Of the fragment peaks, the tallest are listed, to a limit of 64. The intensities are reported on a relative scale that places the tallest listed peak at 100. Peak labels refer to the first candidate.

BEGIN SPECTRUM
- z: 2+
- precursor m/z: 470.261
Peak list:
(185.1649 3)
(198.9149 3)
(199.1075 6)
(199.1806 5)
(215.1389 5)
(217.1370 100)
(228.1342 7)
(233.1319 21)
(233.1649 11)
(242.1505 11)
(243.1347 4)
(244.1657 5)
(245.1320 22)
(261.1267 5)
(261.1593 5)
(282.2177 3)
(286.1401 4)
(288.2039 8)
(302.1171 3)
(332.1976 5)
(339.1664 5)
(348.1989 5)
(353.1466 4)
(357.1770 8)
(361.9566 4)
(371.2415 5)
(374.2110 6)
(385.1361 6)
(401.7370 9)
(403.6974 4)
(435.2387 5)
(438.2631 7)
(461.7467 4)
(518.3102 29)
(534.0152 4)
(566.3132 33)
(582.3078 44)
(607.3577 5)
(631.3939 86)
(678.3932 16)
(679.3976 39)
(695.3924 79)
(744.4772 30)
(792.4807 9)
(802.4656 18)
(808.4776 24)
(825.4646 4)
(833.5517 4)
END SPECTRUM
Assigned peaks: 288.2039 y2, 435.2387 y3, 582.3078 y4, 695.3924 y5, 348.1989 y5++, 808.4776 y6, 245.1320 b2, 371.2415 y3-CH4SO, 518.3102 y4-CH4SO, 631.3939 y5-CH4SO, 744.4772 y6-CH4SO, 217.1370 a2, 438.2631 precursor-CH4SO++, 461.7467 precursor-NH3++
Rank 1: MLLFM[Oxidation]IR 99%
Modified residues: oxidation on M5; Monoisotopic mass: 938.5082 Da; Intensity explained: 61%; Bonds covered: 5 of 6; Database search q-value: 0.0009; Species: Saccharomyces cerevisiae; Observed mass: 938.507 Da

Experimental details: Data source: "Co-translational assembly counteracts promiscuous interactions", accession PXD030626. The biological material was derived from Saccharomyces cerevisiae. Recorded for this sample: material: affinity pull-down eluate. Digested with trypsin. The experiment used Orbitrap Fusion Lumos as its mass spectrometer. Charge deconvolution was applied to those fragments whose charge was readable.